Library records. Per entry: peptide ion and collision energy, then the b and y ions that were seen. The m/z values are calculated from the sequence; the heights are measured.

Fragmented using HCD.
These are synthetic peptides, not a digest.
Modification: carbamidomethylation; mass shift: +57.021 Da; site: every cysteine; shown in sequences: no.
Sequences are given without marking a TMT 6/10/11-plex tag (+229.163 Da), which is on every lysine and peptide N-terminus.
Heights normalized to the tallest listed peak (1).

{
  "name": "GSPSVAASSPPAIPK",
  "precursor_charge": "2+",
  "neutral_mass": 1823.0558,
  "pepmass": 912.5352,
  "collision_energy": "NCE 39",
  "MZ": [287.192, 374.224, 376.276, 473.328, 558.308, 586.413, 657.377, 728.414, 754.502, 799.451, 851.555, 886.483, 938.587, 973.515, 1025.619, 1167.693, 1238.658, 1351.742],
  "RelativeIntensity": [0.05, 0.16, 0.09, 1.00, 0.10, 0.06, 0.14, 0.15, 0.04, 0.12, 0.15, 0.12, 0.02, 0.18, 0.01, 0.01, 0.05, 0.04],
  "assignment": ["b1", "b2", "y1", "y2", "b4", "y3", "b5", "b6", "y5", "b7", "y6", "b8", "y7", "b9", "y8", "y10", "b12", "b13"]
}

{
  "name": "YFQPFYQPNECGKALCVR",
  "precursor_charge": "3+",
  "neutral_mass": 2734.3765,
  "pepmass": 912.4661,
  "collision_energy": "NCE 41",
  "MZ": [175.119, 274.187, 393.234, 434.218, 540.302, 547.302, 596.828, 618.339, 661.350, 668.361, 718.371, 765.413, 766.897, 912.482, 1032.619, 1075.545, 1192.649, 1203.604, 1321.692, 1532.787],
  "RelativeIntensity": [0.22, 0.05, 0.73, 0.07, 0.61, 0.07, 0.06, 0.09, 0.02, 1.00, 0.03, 0.04, 0.15, 0.25, 0.05, 0.05, 0.05, 0.03, 0.02, 0.12],
  "assignment": ["y1", "y2", "b1", "y3", "b2", "y4", "y8 2+", "y5", "y9 2+", "b3", "y10 2+", "b4", "y11 2+", "b5", "y7", "b6", "y8", "b7", "y9", "y11"]
}

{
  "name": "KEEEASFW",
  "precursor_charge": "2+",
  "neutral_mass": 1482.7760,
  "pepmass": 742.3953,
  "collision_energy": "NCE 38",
  "MZ": [205.097, 352.166, 487.782, 523.300, 566.816, 587.428, 640.350, 716.471, 845.513, 974.556, 1045.593, 1132.625, 1279.693],
  "RelativeIntensity": [0.38, 0.16, 0.94, 0.74, 1.00, 0.12, 0.14, 0.05, 0.07, 0.17, 0.13, 0.13, 0.01],
  "assignment": ["y1", "y2", "b4 2+", "b5 2+", "b6 2+", "b1", "b7 2+", "b2", "b3", "b4", "b5", "b6", "b7"]
}

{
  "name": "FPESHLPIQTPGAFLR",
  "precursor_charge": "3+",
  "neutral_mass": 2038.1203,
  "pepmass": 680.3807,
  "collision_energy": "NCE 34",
  "MZ": [175.119, 288.203, 330.695, 377.239, 414.216, 435.271, 445.248, 470.758, 506.309, 519.284, 550.317, 563.330, 575.827, 603.334, 606.859, 639.856, 660.383, 675.388, 690.366, 761.430, 767.417, 783.425, 827.425, 889.489, 940.509, 1002.573, 1099.626, 1212.710],
  "RelativeIntensity": [0.06, 0.01, 0.05, 0.14, 1.00, 0.01, 0.01, 0.29, 0.01, 0.06, 0.16, 0.03, 0.06, 0.18, 0.03, 0.03, 0.46, 0.01, 0.64, 0.25, 0.04, 0.01, 0.47, 0.33, 0.30, 0.10, 0.79, 0.03],
  "assignment": ["y1", "y2", "y6 2+", "b1", "b5 2+", "y3", "y8 2+", "b6 2+", "y4", "b7 2+", "y10 2+", "y5", "b8 2+", "b3", "y11 2+", "b9 2+", "y6", "y12 2+", "b4", "y7", "b12 2+", "y14 2+", "b5", "y8", "b6", "y9", "y10", "y11"]
}

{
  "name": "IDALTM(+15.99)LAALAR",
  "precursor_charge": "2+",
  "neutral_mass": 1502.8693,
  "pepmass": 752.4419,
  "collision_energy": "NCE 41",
  "MZ": [175.119, 246.156, 343.254, 359.240, 430.277, 458.281, 501.314, 529.318, 614.398, 642.402, 890.485, 1145.644],
  "RelativeIntensity": [0.92, 0.12, 0.38, 0.07, 0.20, 1.00, 0.16, 0.49, 0.22, 0.35, 0.07, 0.03],
  "assignment": ["y1", "y2", "b1", "y3", "y4", "b2", "y5", "b3", "y6", "b4", "b6", "b9"]
}

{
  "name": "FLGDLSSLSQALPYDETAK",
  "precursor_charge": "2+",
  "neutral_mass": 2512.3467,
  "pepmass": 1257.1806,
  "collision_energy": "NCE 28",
  "MZ": [376.276, 662.371, 677.403, 1052.546, 1165.630, 1348.731, 1461.815],
  "RelativeIntensity": [0.17, 0.33, 0.33, 1.00, 0.17, 0.17, 0.50],
  "assignment": ["y1", "b4", "y4", "y7", "y8", "b11", "b12"]
}

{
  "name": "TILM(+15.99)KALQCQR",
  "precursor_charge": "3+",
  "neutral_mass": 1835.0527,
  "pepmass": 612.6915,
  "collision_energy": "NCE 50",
  "MZ": [175.119, 303.178, 331.218, 444.302, 463.208, 531.343, 557.386, 566.827, 591.267, 704.351, 775.388, 1132.646],
  "RelativeIntensity": [0.63, 0.17, 1.00, 0.68, 0.11, 0.03, 0.46, 0.07, 0.11, 0.14, 0.20, 0.03],
  "assignment": ["y1", "y2", "b1", "b2", "y3", "b5 2+", "b3", "y7 2+", "y4", "y5", "y6", "y7"]
}

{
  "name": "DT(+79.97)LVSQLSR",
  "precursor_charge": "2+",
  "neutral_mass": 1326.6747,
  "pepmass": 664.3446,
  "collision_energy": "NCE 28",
  "MZ": [175.119, 262.151, 345.197, 375.235, 503.294, 526.211, 590.326, 639.295, 689.394, 738.364, 802.478, 953.454, 1066.538],
  "RelativeIntensity": [0.33, 0.10, 0.59, 0.05, 0.10, 0.60, 0.43, 0.08, 0.24, 0.27, 1.00, 0.04, 0.04],
  "assignment": ["y1", "y2", "b1", "y3", "y4", "b2", "y5", "b3", "y6", "b4", "y7", "b6", "b7"]
}

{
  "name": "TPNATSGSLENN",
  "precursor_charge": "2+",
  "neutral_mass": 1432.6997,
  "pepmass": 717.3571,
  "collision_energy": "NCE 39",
  "MZ": [133.061, 247.104, 331.218, 376.146, 542.314, 613.351, 714.398, 801.430, 858.452, 945.484, 1058.568, 1187.611],
  "RelativeIntensity": [0.56, 0.57, 1.00, 0.07, 0.49, 0.93, 0.79, 0.34, 0.42, 0.97, 0.23, 0.21],
  "assignment": ["y1", "y2", "b1", "y3", "b3", "b4", "b5", "b6", "b7", "b8", "b9", "b10"]
}

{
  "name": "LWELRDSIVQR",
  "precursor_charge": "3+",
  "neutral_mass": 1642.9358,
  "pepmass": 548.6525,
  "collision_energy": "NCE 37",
  "MZ": [175.119, 303.178, 343.254, 402.246, 437.249, 464.284, 493.791, 515.330, 521.798, 529.334, 558.312, 565.314, 602.362, 621.856, 651.352, 658.376, 671.390, 717.389, 735.419, 771.460, 1242.704],
  "RelativeIntensity": [0.41, 0.07, 0.19, 0.14, 0.02, 0.07, 1.00, 0.07, 0.14, 0.22, 0.02, 0.15, 0.24, 0.24, 0.12, 0.66, 0.22, 0.25, 0.17, 0.07, 0.03],
  "assignment": ["y1", "y2", "b1", "y3", "y7 2+", "b5 2+", "y8 2+", "y4", "b6 2+", "b2", "y9 2+", "b7 2+", "y5", "b8 2+", "y10 2+", "b3", "b9 2+", "y6", "b10 2+", "b4", "b8"]
}

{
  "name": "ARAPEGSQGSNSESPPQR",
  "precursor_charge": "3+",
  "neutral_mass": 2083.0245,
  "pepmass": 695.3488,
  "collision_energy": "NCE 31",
  "MZ": [175.119, 229.158, 249.145, 264.676, 377.724, 400.230, 449.751, 497.283, 513.780, 542.291, 584.315, 585.807, 642.828, 686.344, 713.358, 750.866, 778.850, 794.382, 800.390, 842.908, 914.433, 955.464, 1001.465, 1026.553, 1058.486, 1083.574, 1186.545, 1330.598],
  "RelativeIntensity": [0.30, 0.10, 0.10, 0.10, 0.47, 0.12, 0.07, 0.60, 0.35, 0.21, 0.67, 0.29, 0.35, 0.32, 0.22, 1.00, 0.05, 0.87, 0.46, 0.05, 0.18, 0.26, 0.13, 0.07, 0.33, 0.08, 0.05, 0.18],
  "assignment": ["y1", "b2 2+", "y4 2+", "b3 2+", "b5 2+", "y3", "b7 2+", "y4", "b8 2+", "b9 2+", "y5", "b10 2+", "b11 2+", "b12 2+", "y6", "b13 2+", "y15 2+", "b14 2+", "y7", "b15 2+", "y8", "b17 2+", "y9", "b8", "y10", "b9", "y11", "y13"]
}

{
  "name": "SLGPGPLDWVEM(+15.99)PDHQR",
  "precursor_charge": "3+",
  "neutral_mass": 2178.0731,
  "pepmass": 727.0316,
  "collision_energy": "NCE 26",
  "MZ": [303.178, 326.662, 400.179, 430.286, 440.236, 464.701, 487.308, 514.235, 607.275, 641.382, 652.316, 664.788, 799.352, 851.519, 928.394, 966.546, 1027.463, 1152.625],
  "RelativeIntensity": [0.25, 0.25, 0.25, 0.25, 0.25, 0.25, 0.38, 0.25, 0.50, 0.75, 1.00, 0.12, 0.25, 0.25, 0.62, 1.00, 0.25, 0.25],
  "assignment": ["y2", "y5 2+", "y6 2+", "b2", "y3", "y7 2+", "b3", "y8 2+", "y9 2+", "b5", "y5", "y10 2+", "y6", "b7", "y7", "b8", "y8", "b9"]
}

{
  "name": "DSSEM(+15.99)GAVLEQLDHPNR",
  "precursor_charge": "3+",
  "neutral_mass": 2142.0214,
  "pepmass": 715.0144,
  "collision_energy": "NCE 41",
  "MZ": [175.119, 262.140, 289.162, 319.654, 345.197, 386.215, 432.229, 504.746, 519.261, 523.274, 561.289, 638.300, 648.304, 751.385, 795.339, 852.361, 879.443, 923.398, 1008.486, 1022.466, 1121.570, 1220.638],
  "RelativeIntensity": [0.16, 0.05, 0.05, 0.01, 0.09, 0.48, 0.09, 0.01, 0.18, 1.00, 0.01, 0.10, 0.45, 0.08, 0.05, 0.24, 0.12, 0.22, 0.14, 0.07, 0.09, 0.03],
  "assignment": ["y1", "y4 2+", "y2", "y5 2+", "b1", "y3", "b2", "y8 2+", "b3", "y4", "y9 2+", "y5", "b4", "y6", "b5", "b6", "y7", "b7", "y8", "b8", "y9", "y10"]
}